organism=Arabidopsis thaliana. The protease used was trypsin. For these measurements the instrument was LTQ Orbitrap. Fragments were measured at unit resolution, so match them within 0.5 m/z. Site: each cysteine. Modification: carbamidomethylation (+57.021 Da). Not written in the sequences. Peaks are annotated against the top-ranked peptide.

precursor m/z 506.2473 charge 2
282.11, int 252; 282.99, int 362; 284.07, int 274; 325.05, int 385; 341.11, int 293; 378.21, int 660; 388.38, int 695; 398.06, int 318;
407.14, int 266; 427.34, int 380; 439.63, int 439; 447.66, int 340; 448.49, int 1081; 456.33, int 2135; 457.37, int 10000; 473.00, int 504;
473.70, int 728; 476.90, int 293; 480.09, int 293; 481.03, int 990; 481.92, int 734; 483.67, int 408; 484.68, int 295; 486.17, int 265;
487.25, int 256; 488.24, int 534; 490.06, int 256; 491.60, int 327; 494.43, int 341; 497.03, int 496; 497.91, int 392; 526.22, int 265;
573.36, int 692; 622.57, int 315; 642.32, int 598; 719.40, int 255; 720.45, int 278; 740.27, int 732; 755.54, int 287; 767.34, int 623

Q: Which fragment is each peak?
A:
388.38 → y3
573.36 → y5
642.32 → y6-H3PO4
755.54 → y7-H3PO4
341.11 → b4-H3PO4
526.22 → b6-H3PO4
719.40 → b7-H2O
720.45 → b7-NH3
767.34 → b8-H3PO4
457.37 → precursor-H3PO4++

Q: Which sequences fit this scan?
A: TGLS[Phospho]GQLQK
How sure: confident

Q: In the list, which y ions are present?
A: y3 and y5.

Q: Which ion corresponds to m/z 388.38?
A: The identity of the m/z 388.38 peak is y3: the last 3 residues (LQK), charge 1+.

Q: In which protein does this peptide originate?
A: Probable inactive receptor-like protein kinase At3g56050 (At3g56050, Q9LYN6), residues 181 to 189 (other genes whose proteins hold it: 17).

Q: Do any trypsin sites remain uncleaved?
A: None.